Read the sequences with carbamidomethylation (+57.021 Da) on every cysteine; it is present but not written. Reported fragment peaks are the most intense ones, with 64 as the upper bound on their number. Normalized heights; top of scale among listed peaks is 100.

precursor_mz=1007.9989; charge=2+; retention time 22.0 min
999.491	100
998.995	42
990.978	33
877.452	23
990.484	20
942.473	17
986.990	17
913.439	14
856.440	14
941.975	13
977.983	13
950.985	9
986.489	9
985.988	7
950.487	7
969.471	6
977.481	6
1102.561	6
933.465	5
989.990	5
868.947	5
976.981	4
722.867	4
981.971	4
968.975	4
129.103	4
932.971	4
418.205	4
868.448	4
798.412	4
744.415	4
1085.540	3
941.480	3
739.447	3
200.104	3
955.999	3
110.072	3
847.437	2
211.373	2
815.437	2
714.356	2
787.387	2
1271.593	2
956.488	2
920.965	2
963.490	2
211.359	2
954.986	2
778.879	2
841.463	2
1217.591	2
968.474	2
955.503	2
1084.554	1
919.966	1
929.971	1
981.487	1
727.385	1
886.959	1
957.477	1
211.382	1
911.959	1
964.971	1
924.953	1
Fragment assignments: b2 (200.104), y3 (418.205), y12-17^2 (714.356), y12^2 (722.867), y6-17 (727.385), y6 (744.415), y13-17^2 (778.879), y13^2 (787.387), b7 (798.412), b15-18^2 (868.448), b15-17^2 (868.947), b15^2 (877.452), b8 (913.439), b16-18^2 (932.971), b16-17^2 (933.465), b16^2 (941.975), b16^2+i (942.473), y8-18 (956.488), y8-17 (957.477), p-18^2 (998.995), p-17^2 (999.491), y9-18 (1084.554), y9-17 (1085.540), y9 (1102.561), y10 (1217.591), b11 (1271.593)
ID: AQLEEARDQTEAVRREN (0.99)
Modified residues: none | Precursor mass error: +0.2 ppm | Measured neutral mass: 2013.983 Da | Peptide ends: one end was not made by the enzyme

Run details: Source organism: Macrostomum lignano. Conditions of this sample: strain: DV1; material: tail tissue; extract: deglycosylated. The protease used was Lys-N. Precursors were fragmented using HCD; instrument: Q Exactive.